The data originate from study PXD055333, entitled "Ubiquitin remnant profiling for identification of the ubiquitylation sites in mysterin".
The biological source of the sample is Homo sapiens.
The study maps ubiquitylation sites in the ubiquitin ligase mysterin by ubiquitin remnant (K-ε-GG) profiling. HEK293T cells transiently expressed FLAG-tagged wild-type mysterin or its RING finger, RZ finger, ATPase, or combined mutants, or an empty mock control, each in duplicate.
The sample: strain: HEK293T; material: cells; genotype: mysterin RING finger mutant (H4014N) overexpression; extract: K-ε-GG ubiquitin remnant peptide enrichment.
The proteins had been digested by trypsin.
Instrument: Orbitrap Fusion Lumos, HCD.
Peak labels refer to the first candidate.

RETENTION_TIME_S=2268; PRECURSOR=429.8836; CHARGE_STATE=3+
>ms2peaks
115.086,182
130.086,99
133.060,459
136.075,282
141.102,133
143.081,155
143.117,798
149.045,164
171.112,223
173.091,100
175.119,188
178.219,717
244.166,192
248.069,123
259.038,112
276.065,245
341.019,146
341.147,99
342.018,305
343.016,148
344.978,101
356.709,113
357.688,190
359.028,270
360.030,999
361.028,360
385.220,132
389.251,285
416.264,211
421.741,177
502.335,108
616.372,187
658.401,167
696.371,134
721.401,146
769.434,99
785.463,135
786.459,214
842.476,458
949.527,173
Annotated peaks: 389.251 is y2 | 502.335 is y3 | 616.372 is y4 | 842.476 is y6 | 421.741 is y6^2+ | 171.112 is b2 | 130.086 is y1-NH3 | 143.117 is a2 | 341.147 is internal PEN | 696.371 is internal PENIK[GG]
Sequence: AVDC[Carbamidomethyl]PENIK[GG]K
Probability: 95%
Other contenders: -
Modified residues: carbamidomethylation on C4 and a diglycine remnant of ubiquitin on K9
Formula: C53H90N16O19S
Residues the ladder does not order: A1-V2, D3-C4, P5-E6, K9-K10